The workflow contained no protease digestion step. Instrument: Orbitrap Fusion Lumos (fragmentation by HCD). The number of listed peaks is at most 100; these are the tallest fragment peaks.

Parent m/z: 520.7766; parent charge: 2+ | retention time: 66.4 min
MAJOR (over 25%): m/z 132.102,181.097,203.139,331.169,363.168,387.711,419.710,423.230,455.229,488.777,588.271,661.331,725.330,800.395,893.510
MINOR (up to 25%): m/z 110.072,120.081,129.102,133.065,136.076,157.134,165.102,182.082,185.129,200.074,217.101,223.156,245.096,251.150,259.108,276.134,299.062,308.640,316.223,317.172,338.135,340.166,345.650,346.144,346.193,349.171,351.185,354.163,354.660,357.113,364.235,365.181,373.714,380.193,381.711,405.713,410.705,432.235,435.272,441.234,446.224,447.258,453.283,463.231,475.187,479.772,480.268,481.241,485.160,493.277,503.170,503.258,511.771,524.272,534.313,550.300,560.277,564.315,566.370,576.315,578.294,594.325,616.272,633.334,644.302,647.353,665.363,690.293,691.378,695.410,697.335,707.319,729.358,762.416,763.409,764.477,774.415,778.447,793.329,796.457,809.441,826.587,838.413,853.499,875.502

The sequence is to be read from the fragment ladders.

The uncharged mass of the precursor at m/z 520.7766 (2+) is 1039.539 Da.

y series (read from the C-terminus; start 19.018, water plus a proton):
y1 132.102: +113.084 = L/I
y2 203.139: +71.037 = A
y3 316.223: +113.084 = L/I
y4 453.283: +137.060 = H
y5 566.370: +113.087 = L/I
y6 695.410: +129.040 = E
y7 796.457: +101.047 = T
y8 893.510: +97.053 = P
Final y -> MH+: 147.04 = M(+15.99)

Reading from the N-terminal end, the b series starts at a proton (1.007):
b2 245.096: +244.089 = maybe D + E, or M(+15.99) + P; order not shown
b3 346.144: +101.048 = T
b4 475.187: +129.043 = E
b5 588.271: +113.084 = L/I
b6 725.330: +137.059 = H
b7 838.413: +113.083 = L/I
How far from the last b ion to MH+ minus water? 184.12 = maybe A + L/I; order not shown

The peptide comes out as M(ox)PTELHIAL, calculated mass 1039.537 Da. The masses do not tell L from I, so that choice is not read from the ladders.

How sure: 99%
Fragment assignments:
immonium H 110.072
y1 132.102
b2-CH4SO 181.097
y2-H2O 185.129
y2 203.139
a2 217.101
internal-LH-CO 223.156
b2 245.096
internal-LH 251.150
y3 316.223
b3 346.144
b6-H2O++ 354.163
b6++ 363.168
internal-LHI 364.235
internal-ELH 380.193
b7-H2O++ 410.705
b7++ 419.710
y4-H2O 435.272
internal-PTEL 441.234
b8-H2O++ 446.224
y8++ 447.258
y4 453.283
b8++ 455.229
b4 475.187
internal-TELH 481.241
prec-CH4SO++ 488.777
internal-ELHI 493.277
prec-H2O++ 511.771
b5-CH4SO 524.272
a5 560.277
y5 566.370
internal-PTELH 578.294
b5 588.271
b6-CH4SO 661.331
internal-PTELHI 691.378
y6 695.410
a6 697.335
b6-H2O 707.319
b6 725.330
b7-CH4SO 774.415
y7-H2O 778.447
y7 796.457
b7 838.413
y8-H2O 875.502
y8 893.510